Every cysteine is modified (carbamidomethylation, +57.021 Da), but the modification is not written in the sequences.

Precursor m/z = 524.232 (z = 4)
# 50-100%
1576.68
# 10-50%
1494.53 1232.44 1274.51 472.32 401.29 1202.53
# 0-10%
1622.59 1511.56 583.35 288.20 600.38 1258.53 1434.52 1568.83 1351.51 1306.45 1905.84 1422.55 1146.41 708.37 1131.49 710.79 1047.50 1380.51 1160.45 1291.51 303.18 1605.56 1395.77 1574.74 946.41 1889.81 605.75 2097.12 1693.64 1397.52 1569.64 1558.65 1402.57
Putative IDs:
1. STNGDTFLGGEDFDQALLR with a calcium ion in place of two protons (+37.947 Da); the site is not settled, 40%
Assignments:
y2+: 288.20
y3+: 401.29
y4+: 472.32
y5-NH3+: 583.35
y5+: 600.38
b12+: 1232.44
y11+: 1258.53
b14+: 1494.53
b15-NH3+: 1605.56
b15+: 1622.59
b16+: 1693.64
y17+: 1905.84

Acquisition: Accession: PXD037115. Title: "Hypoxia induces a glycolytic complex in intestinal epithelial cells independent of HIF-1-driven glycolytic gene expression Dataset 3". The sample under study is from Homo sapiens. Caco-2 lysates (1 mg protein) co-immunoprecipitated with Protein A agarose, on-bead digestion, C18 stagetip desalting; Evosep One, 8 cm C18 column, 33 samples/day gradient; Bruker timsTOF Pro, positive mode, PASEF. Sample details: strain: Caco-2; material: cells. The proteins had been digested by trypsin. Note that fragments of known charge are reported as if singly charged.